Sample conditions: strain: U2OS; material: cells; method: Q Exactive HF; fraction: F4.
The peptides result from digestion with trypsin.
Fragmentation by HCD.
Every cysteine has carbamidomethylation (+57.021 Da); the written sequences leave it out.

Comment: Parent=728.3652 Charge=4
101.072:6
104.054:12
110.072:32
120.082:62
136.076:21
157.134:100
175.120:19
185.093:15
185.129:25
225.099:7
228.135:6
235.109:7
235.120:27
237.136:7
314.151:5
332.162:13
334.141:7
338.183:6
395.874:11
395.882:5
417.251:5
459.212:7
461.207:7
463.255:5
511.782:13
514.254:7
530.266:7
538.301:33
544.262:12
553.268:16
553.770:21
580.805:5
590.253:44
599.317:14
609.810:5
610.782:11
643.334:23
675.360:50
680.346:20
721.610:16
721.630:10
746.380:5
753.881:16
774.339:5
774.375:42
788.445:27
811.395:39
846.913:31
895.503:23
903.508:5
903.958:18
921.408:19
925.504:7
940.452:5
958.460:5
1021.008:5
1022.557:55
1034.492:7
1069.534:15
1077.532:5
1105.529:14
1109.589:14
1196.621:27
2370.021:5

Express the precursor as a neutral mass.
2909.432 Da, which is the difference m/z − 1.00728 multiplied by 4.

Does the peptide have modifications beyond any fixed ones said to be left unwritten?
None.

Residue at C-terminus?
Residue: arginine (R).

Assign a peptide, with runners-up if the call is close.
#1 ALPHSHMPSFLADFYSSPHLHSLYR [high, 99%]

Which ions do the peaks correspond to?
104.054 imm M, 110.072 imm H, 120.082 imm F, 136.076 imm Y, 157.134 a2, 175.120 y1, 185.093 PS internal, 185.129 b2, 225.099 HS internal, 235.109 SF internal, 235.120 PH internal, 314.151 PSF-H2O internal, 332.162 PSF internal, 334.141 ADF internal, 338.183 y2, 459.212 PHSH internal, 463.255 y7++, 511.782 y8++, 538.301 y4, 544.262 b10-H2O++, 553.268 b10++, 553.770 b10++ M+1, 590.253 PHSHM internal, 609.810 b11++, 643.334 b6, 675.360 y5, 680.346 y11++, 746.380 a7, 753.881 y12++, 774.375 b7, 788.445 y6, 811.395 y13++, 846.913 y14++, 925.504 y7, 940.452 b9-H2O, 958.460 b9, 1022.557 y8, 1077.532 a10, 1105.529 b10, 1109.589 y9, 1196.621 y10